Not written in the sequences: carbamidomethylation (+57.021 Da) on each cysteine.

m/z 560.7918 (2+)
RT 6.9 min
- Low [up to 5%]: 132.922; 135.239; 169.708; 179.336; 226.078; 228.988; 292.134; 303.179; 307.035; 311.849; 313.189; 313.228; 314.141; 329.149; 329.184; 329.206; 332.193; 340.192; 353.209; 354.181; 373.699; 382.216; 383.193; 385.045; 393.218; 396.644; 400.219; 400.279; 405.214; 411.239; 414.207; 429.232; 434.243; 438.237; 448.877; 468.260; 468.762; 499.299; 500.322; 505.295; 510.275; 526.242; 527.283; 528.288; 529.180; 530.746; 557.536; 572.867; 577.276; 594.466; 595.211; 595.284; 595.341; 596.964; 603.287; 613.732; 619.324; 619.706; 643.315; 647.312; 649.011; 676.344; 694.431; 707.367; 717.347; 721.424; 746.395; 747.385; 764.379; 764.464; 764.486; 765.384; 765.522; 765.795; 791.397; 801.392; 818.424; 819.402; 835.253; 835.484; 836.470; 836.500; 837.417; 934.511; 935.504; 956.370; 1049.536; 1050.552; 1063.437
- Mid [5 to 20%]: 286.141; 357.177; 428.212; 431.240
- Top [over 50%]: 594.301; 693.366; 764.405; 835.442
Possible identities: no peptide assigned
Precursor neutral mass: 1119.569 Da

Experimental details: Sample: Homo sapiens. Proteolysis: trypsin. Spectra from timsTOF Pro, fragmentation method CID.